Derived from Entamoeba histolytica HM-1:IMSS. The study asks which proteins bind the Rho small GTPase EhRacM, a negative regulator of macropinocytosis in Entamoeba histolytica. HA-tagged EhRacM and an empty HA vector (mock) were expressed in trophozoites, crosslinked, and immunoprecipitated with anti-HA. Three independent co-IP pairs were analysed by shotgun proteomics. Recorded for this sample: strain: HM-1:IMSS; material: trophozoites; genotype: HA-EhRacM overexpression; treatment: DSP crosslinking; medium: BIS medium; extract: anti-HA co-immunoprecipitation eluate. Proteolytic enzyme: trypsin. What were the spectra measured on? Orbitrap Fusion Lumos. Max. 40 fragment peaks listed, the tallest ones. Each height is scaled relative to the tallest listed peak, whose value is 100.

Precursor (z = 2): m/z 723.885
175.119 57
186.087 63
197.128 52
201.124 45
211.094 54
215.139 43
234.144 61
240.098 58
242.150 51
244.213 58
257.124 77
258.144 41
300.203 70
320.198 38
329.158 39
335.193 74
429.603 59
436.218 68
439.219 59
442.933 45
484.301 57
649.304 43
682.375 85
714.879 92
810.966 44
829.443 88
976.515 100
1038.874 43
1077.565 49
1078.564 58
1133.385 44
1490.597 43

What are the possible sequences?
QGALTFFSFLTSK [very strong]

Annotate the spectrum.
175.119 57 n/a
186.087 63 b2
197.128 52 int LT-H2O
201.124 45 n/a
211.094 54 n/a
215.139 43 int LT
234.144 61 y2
240.098 58 b3-NH3
242.150 51 int GAL
244.213 58 n/a
257.124 77 b3
258.144 41 n/a
300.203 70 n/a
320.198 38 n/a
329.158 39 n/a
335.193 74 y3
429.603 59 n/a
436.218 68 n/a
439.219 59 n/a
442.933 45 n/a
484.301 57 n/a
649.304 43 n/a
682.375 85 y6
714.879 92 precursor-H2O++
810.966 44 n/a
829.443 88 y7
976.515 100 y8
1038.874 43 n/a
1077.565 49 y9
1078.564 58 y9 iso1
1133.385 44 n/a
1490.597 43 n/a

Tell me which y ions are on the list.
y2, y3, y6, y7, y8 and y9.

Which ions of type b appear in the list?
b2 and b3.

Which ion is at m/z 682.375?
At m/z 682.375: y6, corresponding to the last 6 residues (SFLTSK), charge 1+.